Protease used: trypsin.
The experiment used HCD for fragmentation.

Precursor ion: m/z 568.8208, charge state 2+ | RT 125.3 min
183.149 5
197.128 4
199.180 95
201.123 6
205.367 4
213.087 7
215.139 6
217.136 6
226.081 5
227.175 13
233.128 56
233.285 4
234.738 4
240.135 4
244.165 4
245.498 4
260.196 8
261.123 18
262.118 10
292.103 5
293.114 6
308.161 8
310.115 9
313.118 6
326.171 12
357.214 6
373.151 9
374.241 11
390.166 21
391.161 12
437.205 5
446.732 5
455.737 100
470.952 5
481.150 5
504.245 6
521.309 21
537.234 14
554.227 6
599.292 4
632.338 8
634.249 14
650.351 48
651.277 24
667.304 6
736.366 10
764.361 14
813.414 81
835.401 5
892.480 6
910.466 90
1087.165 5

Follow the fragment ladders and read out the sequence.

Precursor at m/z 568.8208 and 2+, hence neutral mass 1135.627 Da.

From the C-terminus, the y series, with water plus one proton (19.018) as its origin:
y2 260.196: +241.178 = a gap that could be K + L/I
y3 374.241: +114.045 = N
y4 521.309: +147.068 = F
y5 650.351: +129.042 = E
y6 813.414: +163.063 = Y
y7 910.466: +97.052 = P
From the last y ion to the intact peptide (MH+): 226.17 = a gap consistent with L/I + L/I

Partial sequence: <226.17>PYEFN<241.178>.

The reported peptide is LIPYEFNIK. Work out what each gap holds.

LI accounts for the 226.17 gap (calc. 226.168).
IK accounts for the 241.178 gap (calc. 241.179).
Peptide mass: 1135.628 Da (calculated).

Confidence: secure
Marked peaks: 260.196: y2, 374.241: y3, 521.309: y4, 650.351: y5, 813.414: y6, 910.466: y7, 455.737: y7++, 227.175: b2, 357.214: y3-NH3, 632.338: y5-H2O, 446.732: y7-H2O++, 199.180: a2, 233.128: int PY-CO, 261.123: int PY, 262.118: int FN, 293.114: int YE, 373.151: int EFN-H2O, 390.166: int PYE, 391.161: int EFN, 504.245: int EFNI, 537.234: int PYEF, 554.227: int YEFN, 651.277: int PYEFN, 764.361: int PYEFNI